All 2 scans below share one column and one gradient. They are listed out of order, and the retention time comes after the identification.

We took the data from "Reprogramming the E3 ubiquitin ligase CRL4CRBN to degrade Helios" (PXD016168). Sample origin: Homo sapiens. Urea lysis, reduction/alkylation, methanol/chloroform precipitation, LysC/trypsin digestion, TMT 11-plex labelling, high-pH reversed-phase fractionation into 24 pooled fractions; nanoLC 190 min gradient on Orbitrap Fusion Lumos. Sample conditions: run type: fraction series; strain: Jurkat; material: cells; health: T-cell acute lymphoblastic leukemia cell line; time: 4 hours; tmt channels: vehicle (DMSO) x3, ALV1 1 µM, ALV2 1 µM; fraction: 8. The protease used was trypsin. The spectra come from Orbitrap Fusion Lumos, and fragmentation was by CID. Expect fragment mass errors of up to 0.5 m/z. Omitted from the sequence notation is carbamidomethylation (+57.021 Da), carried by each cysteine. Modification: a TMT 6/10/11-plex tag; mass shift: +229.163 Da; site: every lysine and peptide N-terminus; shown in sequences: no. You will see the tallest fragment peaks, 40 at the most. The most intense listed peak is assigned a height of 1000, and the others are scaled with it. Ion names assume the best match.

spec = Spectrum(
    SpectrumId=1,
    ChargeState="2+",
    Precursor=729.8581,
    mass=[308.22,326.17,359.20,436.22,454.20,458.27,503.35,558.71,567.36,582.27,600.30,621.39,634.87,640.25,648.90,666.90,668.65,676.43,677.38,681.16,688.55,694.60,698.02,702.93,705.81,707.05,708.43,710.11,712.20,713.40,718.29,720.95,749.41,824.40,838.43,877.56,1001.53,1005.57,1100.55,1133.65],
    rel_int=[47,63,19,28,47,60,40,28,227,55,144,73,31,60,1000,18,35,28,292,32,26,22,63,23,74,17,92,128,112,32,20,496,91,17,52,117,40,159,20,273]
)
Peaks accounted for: y3-H2O+ (308.22) | y3+ (326.17) | b1+ (359.20) | y4-H2O+ (436.22) | y4+ (454.20) | b2+ (458.27) | y5+ (582.27) | b3+ (621.39) | precursor-H2O++ (720.95) | b4+ (749.41) | y7+ (838.43) | b5+ (877.56) | y8+ (1001.53) | b6+ (1005.57) | y9+ (1100.55) | b7+ (1133.65)
Top candidate: EVYQQQQYGS (high, 99%)
tR = 29.1 min

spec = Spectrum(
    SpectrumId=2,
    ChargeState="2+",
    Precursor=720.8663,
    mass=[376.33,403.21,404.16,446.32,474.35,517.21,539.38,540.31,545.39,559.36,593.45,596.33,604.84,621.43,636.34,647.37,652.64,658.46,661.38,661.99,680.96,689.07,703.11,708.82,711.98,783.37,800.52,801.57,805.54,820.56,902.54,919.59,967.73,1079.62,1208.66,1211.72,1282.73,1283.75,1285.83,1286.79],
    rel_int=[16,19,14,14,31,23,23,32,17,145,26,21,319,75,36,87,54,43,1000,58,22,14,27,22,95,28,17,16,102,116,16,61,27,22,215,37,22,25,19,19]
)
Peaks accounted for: b3+ (545.39) | y5+ (636.34) | b4+ (658.46) | precursor-H2O++ (711.98) | y6+ (783.37) | b5+ (805.54) | b6-NH3+ (902.54) | b6+ (919.59) | b7+ (1079.62) | b8+ (1208.66)
Top candidate: SLDLFNCEIT (high, 99%)
tR = 174.4 min